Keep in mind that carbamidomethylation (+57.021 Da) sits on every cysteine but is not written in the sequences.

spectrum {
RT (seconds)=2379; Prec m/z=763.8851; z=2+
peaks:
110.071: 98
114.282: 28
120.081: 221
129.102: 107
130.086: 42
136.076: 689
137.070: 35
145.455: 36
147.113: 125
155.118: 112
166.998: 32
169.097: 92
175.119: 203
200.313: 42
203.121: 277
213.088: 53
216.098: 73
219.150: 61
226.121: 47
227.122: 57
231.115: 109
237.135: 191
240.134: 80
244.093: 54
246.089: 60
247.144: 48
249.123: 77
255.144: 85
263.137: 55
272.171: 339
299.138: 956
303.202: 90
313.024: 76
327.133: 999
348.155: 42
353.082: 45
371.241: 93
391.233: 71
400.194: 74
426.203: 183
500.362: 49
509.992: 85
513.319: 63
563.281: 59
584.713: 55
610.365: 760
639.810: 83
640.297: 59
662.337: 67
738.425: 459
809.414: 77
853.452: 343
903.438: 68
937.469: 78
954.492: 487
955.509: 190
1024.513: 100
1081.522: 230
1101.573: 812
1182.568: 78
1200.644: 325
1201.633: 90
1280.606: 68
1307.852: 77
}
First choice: YYVFTDQPAAVPR (almost certain)
Mods: none | Chemical formula: C72H103N17O20 | Explained intensity: 71% | Protein: Histo-blood group ABO system transferase (ABO, P16442) | Residues: 149-161
Marked peaks:
mz,ion
120.081,immonium F
136.076,immonium Y
169.097,int PA
175.119,y1
216.098,int DQ-28
219.150,int VF-28
226.121,int QP
231.115,int FT-18
240.134,int PAA
244.093,int DQ
247.144,int VF
249.123,int FT
255.144,y2-17
263.137,int YV
272.171,y2
299.138,a2
327.133,b2
371.241,y3
426.203,b3
513.319,y5
610.365,y6
738.425,y7
853.452,y8
937.469,y9-17
954.492,y9
1101.573,y10
1200.644,y11

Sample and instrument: The sample originates from Homo sapiens. Frag. method: HCD.